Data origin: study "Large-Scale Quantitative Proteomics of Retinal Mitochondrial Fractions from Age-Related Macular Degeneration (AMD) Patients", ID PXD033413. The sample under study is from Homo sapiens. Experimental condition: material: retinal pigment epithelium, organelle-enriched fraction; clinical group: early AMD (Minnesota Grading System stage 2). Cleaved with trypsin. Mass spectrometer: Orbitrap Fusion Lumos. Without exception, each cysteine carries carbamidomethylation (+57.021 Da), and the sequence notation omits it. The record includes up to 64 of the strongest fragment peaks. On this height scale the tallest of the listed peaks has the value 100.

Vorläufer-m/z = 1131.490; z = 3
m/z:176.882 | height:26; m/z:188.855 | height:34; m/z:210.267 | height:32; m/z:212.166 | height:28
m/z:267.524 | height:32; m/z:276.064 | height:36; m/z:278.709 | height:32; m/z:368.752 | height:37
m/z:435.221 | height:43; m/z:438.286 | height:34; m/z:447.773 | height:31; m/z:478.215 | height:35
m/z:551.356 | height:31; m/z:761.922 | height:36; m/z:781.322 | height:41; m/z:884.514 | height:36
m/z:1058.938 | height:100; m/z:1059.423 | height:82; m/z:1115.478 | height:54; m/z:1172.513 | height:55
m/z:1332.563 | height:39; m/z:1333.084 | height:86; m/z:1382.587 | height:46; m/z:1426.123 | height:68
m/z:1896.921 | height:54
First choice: CDGPLSVSSFILPHRPDNEESCNSSEDESK - 60%
Neutral mass: 3391.448 Da
Assigned peaks: b2 = 276.06, int SSFI = 435.22, y4 = 478.22, y7 = 781.32, y18²⁺ = 1058.94, y19²⁺ = 1115.48, y23²⁺ = 1332.56